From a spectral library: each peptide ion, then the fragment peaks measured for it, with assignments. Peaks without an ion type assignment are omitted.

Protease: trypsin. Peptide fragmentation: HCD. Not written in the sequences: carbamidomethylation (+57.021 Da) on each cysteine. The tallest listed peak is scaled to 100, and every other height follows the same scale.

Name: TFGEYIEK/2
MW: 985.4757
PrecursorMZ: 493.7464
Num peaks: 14
120.081 15 immonium F
129.103 11 y1-H2O
130.087 6 y1-NH3
136.076 100 immonium Y
147.113 7 y1
221.129 29 a2
249.124 2 b2
258.145 3 y2-H2O
276.157 3 y2
350.134 5 int GEY
389.239 1 y3
552.305 1 y4
738.367 14 y6
885.435 3 y7
Estimated confidence: almost certain, 99%

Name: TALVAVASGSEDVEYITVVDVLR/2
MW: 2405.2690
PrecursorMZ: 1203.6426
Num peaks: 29
173.092 28 b2
175.119 9 y1
284.198 13 int ALV
286.177 58 b3
385.244 30 b4
387.271 32 y3
428.288 13 a5
438.273 29 b5-H2O
456.283 71 b5
502.299 21 y4
555.351 25 b6
601.367 30 y5
700.440 12 y6
752.430 10 b9-H2O
801.480 43 y7
914.576 15 y8
1077.622 29 y9
1206.672 35 y10
1305.725 21 y11
1420.759 27 y12
1549.791 15 y13
1636.841 34 y14
1693.874 73 y15
1780.888 76 y16
1851.942 100 y17
1951.003 21 y18
1952.008 32 y18 iso1
2022.050 25 y19
2023.048 37 y19 iso1
Estimated confidence: almost certain, 99%

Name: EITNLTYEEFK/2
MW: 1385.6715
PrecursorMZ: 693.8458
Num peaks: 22
147.113 22 y1
188.103 4 int TN-CO
215.139 100 a2
216.098 27 int TN
225.124 10 b2-H2O
243.135 12 b2
265.118 4 int TY
293.115 10 int YE
294.182 22 y2
326.173 13 b3-H2O
329.184 4 int ITN
440.214 8 b4-H2O
458.228 5 b4
523.206 6 int TYEE
552.268 12 y4
553.297 6 b5-H2O
715.331 28 y5
816.379 53 y6
929.461 24 y7
1043.515 19 y8
1127.531 5 y9-NH3
1144.561 39 y9
Estimated confidence: almost certain, 99%

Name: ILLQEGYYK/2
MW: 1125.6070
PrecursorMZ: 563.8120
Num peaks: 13
129.102 86 y1-H2O
130.086 33 y1-NH3
136.076 29 immonium Y
147.113 54 y1
199.181 100 a2
227.176 59 b2
310.176 16 y2
530.261 19 y4
659.309 34 y5
770.335 26 y6-NH3
787.363 33 y6
900.446 90 y7
1013.527 35 y8
Estimated confidence: almost certain, 99%